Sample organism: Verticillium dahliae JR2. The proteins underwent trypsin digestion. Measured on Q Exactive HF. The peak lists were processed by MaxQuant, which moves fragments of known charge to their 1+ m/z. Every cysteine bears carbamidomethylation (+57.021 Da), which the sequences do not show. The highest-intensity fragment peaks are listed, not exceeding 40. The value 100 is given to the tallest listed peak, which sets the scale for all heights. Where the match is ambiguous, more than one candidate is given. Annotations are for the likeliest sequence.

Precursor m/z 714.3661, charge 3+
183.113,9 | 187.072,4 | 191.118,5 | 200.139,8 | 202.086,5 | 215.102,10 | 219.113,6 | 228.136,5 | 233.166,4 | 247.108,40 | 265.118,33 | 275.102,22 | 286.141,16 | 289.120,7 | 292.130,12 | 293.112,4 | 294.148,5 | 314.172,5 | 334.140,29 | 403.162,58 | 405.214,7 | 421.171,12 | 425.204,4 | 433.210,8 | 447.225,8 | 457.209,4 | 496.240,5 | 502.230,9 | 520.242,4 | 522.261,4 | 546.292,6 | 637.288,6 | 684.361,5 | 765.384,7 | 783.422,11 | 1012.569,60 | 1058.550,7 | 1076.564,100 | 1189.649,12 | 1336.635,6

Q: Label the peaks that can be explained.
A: y(2) (294.148) | y(4) (522.261) | y(5) (637.288) | y(6) (765.384) | y(9) (1076.564) | y(10) (1189.649) | b(2) (293.112) | b(3) (421.171) | b(4) (520.242) | y(9)-CH4SO (1012.569) | y(9)-H2O (1058.550) | b(2)-H2O (275.102) | b(3)-H2O (403.162) | b(4)-H2O (502.230) | a(2) (265.118) | int DA (187.072) | int AF-CO (191.118) | int QV-CO (200.139) | int VD (215.102) | int AF (219.113) | int QV (228.136) | int VDA (286.141) | int YQ (292.130) | int VVD (314.172) | int DAF (334.140) | int VDAF (433.210) | int DAFL (447.225)

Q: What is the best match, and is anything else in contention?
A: EYQVVDAFLPTLKDEVM(ox)K (0.99)

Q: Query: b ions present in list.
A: b2, b3 and b4.

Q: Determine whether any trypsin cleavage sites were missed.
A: Missed cleavages: 1; C-terminal to K13.

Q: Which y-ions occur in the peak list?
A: y2, y4, y5, y6, y9 and y10.